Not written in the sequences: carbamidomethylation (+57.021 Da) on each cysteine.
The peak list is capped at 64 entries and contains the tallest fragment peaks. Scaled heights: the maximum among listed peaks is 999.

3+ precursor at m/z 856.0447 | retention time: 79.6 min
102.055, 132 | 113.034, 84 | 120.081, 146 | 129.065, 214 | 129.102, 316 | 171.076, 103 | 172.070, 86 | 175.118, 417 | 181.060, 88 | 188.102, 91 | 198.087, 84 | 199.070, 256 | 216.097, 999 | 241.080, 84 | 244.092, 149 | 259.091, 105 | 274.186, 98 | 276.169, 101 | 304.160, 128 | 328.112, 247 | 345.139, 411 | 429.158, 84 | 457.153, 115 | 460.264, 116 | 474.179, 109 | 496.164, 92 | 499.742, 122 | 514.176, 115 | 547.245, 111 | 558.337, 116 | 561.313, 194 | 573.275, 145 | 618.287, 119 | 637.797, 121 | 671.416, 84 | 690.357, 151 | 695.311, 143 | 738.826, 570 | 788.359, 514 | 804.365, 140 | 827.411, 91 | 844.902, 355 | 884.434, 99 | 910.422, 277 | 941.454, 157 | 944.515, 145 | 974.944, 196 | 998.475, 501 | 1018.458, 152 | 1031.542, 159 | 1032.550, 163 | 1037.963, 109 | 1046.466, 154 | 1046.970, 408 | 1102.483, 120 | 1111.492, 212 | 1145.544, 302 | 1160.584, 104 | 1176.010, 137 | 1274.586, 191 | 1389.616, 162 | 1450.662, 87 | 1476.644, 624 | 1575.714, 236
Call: TNEEGSEMLVSDEFGGGHETWVR [near certain]
Mods: none
Formula: C108H160N30O41S
Monoisotopic mass: 2565.1078 Da
Precursor error: +1.7 ppm
Matched intensity: 79%
Bonds covered: 21 of 22
Neutral mass: 2565.112 Da
Assignments: 175.12 [y1], 274.19 [y2], 460.26 [y3], 561.31 [y4], 690.36 [y5], 827.41 [y6], 884.43 [y7], 941.45 [y8], 998.48 [y9], 499.74 [y9²⁺], 1145.54 [y10], 573.28 [y10²⁺], 1274.59 [y11], 637.80 [y11²⁺], 1389.62 [y12], 695.31 [y12²⁺], 1476.64 [y13], 738.83 [y13²⁺], 1575.71 [y14], 788.36 [y14²⁺], 844.90 [y15²⁺], 910.42 [y16²⁺], 974.94 [y17²⁺], 1018.46 [y18²⁺], 1046.97 [y19²⁺], 1111.49 [y20²⁺], 1176.01 [y21²⁺], 216.10 [b2], 345.14 [b3], 474.18 [b4], 1037.96 [y19-H2O²⁺], 1102.48 [y20-H2O²⁺], 198.09 [b2-H2O], 199.07 [b2-NH3], 328.11 [b3-NH3], 457.15 [b4-NH3], 514.18 [b5-NH3], 188.10 [a2], 172.07 [internal-GGG], 241.08 [internal-EE-H2O], 244.09 [internal-NE], 259.09 [internal-EE], 102.06 [imm(E)], 120.08 [imm(F)]
Looks chimeric with: FKPTEATLQVCEESGTDLAQAIR [z=3] - 276.17 [b2], 558.34 [y5], 671.42 [y6], 944.52 [y9], 1031.54 [y10], 1160.58 [y11]

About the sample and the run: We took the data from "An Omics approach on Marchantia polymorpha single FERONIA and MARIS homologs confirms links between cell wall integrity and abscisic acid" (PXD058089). This sample is of Marchantia polymorpha origin. Conditions of this sample: run type: fraction series; material: thallus with rhizoids; pooled conditions: Tak-1, Tak-2, Mpfer-1, Mpmri-1; extract: strong cation exchange fractionation; fraction: SCX fraction 8. For digestion, trypsin was used. Acquisition: HCD on Q Exactive Plus.